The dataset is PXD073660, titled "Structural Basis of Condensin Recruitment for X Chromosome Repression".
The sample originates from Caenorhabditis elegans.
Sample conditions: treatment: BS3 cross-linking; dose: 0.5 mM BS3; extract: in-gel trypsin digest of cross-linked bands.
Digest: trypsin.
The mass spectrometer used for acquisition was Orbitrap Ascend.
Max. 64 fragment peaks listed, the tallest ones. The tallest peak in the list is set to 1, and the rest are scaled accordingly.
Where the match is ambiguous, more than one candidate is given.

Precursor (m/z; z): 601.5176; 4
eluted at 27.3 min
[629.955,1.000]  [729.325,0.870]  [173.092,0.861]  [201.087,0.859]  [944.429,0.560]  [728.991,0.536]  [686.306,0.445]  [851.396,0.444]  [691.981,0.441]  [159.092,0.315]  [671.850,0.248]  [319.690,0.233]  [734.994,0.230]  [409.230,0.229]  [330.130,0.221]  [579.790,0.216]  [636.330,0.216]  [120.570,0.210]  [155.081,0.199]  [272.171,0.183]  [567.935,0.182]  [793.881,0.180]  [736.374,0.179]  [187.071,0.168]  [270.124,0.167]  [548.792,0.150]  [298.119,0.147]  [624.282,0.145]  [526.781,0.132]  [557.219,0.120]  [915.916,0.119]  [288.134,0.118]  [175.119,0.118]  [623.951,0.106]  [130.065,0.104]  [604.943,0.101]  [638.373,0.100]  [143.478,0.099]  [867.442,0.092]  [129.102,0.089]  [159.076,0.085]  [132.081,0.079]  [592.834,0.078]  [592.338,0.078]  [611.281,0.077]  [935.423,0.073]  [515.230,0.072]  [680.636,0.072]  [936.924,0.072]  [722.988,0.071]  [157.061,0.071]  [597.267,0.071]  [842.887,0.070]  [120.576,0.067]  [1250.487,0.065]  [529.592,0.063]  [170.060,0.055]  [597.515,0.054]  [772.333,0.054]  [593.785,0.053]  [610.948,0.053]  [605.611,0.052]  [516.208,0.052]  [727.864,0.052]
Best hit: AEEWGEDDEAIM(diox)KNDTKHPR (0.90)
Modifications: dioxidation on M12 | Monoisotopic mass: 2402.0445 Da | Precursor mass error: -1.3 ppm | Backbone bonds with an ion: 15 of 19 | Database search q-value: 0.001 | Protein: Condensin complex subunit dpy-26 (dpy-26, G5EGE9)
Fragment ions: 159.076 (int(GE-CO)) | 159.092 (imm. W) | 173.092 (a2) | 175.119 (y1) | 187.071 (int(GE)) | 201.087 (b2) | 272.171 (y2) | 319.690 (y5^2+) | 330.130 (b3) | 409.230 (y3) | 516.208 (b4) | 529.592 (y13^3+) | 567.935 (y14^3+) | 579.790 (y9^2+) | 597.267 (parent-NH3^4+) | 597.515 (parent-NH3^4+ M+1) | 610.948 (y15^3+) | 611.281 (y15^3+ M+1) | 629.955 (y16^3+) | 636.330 (y10^2+) | 638.373 (y5) | 671.850 (y11^2+) | 691.981 (y17^3+) | 734.994 (y18^3+) | 736.374 (y12^2+) | 793.881 (y13^2+) | 842.887 (y14-NH3^2+) | 851.396 (y14^2+) | 867.442 (y7) | 915.916 (y15^2+) | 935.423 (y16-H2O^2+) | 944.429 (y16^2+)